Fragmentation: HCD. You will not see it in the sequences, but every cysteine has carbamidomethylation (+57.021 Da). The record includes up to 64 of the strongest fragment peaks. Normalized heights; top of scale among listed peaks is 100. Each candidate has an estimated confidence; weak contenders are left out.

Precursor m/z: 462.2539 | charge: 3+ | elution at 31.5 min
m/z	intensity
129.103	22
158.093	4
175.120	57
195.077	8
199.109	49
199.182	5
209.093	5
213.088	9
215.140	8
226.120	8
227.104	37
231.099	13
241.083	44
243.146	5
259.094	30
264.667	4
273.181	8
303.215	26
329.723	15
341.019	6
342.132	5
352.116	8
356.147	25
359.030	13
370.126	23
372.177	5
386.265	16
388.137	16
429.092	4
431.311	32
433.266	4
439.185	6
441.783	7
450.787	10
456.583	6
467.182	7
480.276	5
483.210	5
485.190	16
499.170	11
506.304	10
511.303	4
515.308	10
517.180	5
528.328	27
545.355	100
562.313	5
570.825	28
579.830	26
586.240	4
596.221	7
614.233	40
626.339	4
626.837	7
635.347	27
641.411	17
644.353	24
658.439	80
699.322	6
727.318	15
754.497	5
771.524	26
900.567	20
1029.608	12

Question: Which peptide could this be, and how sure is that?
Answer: {"PEEEEILNKKR": 0.99}

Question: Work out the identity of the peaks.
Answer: 175.120 y1, 303.215 y2, 431.311 y3, 545.355 y4, 273.181 y4²⁺, 658.439 y5, 329.723 y5²⁺, 771.524 y6, 386.265 y6²⁺, 900.567 y7, 450.787 y7²⁺, 1029.608 y8, 515.308 y8²⁺, 579.830 y9²⁺, 644.353 y10²⁺, 227.104 b2, 356.147 b3, 485.190 b4, 614.233 b5, 727.318 b6, 158.093 y1-NH3, 528.328 y4-NH3, 264.667 y4-NH3²⁺, 641.411 y5-NH3, 754.497 y6-NH3, 441.783 y7-H2O²⁺, 506.304 y8-H2O²⁺, 570.825 y9-H2O²⁺, 635.347 y10-H2O²⁺, 209.093 b2-H2O, 467.182 b4-H2O, 596.221 b5-H2O, 199.109 a2, 586.240 a5, 699.322 a6, 456.583 p-NH3³⁺, 231.099 int EE-CO, 241.083 int EE-H2O, 243.146 int NK, 259.094 int EE, 370.126 int EEE-H2O, 372.177 int EEI, 388.137 int EEE, 517.180 int EEEE

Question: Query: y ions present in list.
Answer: y1, y2, y3, y4, y5, y6, y7, y8, y9 and y10.